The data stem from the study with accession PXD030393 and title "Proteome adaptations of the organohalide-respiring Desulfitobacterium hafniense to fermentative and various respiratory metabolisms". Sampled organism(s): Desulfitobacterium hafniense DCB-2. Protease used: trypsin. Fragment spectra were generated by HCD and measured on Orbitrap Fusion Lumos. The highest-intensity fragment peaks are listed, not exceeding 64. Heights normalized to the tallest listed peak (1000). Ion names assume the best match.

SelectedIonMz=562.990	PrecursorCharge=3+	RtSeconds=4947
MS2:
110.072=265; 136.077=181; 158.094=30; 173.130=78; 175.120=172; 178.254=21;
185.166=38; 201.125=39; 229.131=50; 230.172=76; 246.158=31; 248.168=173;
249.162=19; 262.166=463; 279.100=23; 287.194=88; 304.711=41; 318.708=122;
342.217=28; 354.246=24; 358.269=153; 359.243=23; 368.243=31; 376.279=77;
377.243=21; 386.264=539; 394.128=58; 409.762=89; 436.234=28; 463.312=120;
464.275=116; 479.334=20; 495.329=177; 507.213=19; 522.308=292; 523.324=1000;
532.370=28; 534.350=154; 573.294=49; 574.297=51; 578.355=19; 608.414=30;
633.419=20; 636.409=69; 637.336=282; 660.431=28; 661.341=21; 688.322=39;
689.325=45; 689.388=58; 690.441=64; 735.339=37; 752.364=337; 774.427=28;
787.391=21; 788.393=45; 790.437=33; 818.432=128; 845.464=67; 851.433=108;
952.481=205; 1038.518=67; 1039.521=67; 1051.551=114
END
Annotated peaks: y1+ = 175.12, y2+ = 246.16, y3+ = 359.24, y4+ = 522.31, y5+ = 637.34, y6+ = 752.36, y7+ = 851.43, y8+ = 952.48, y9+ = 1051.55, b1+ = 287.19, b2+ = 386.26, b3+ = 523.32, b3++ = 262.17, b4+ = 636.41, b4++ = 318.71, b5++ = 368.24, y1-NH3+ = 158.09, y2-NH3+ = 229.13, y3-NH3+ = 342.22, y6-NH3+ = 735.34, b6-H2O++ = 409.76, a2+ = 358.27, a3+ = 495.33, a4+ = 608.41, internal VT-CO = 173.13, internal VT = 201.13, internal DY = 279.10, internal N(deam)DY = 394.13, internal N(deam)DYL = 507.21, H immonium = 110.07, Y immonium = 136.08, whole tag = 230.17
Candidate sequences:
1. (tmt)-GVHIVTVN(deam)DYLAR: confident, 99%
Modified residues: a TMT 6/10/11-plex tag on the N-terminus and deamidation on N8 | Intensity explained: 75% | Bonds covered: 12 of 12 | Protein: Protein translocase subunit SecA (secA, Q24MT3) | Position in protein: 122-134 | Species: Desulfitobacterium hafniense | Observed mass: 1685.948 Da | Residues whose order the peaks leave open: none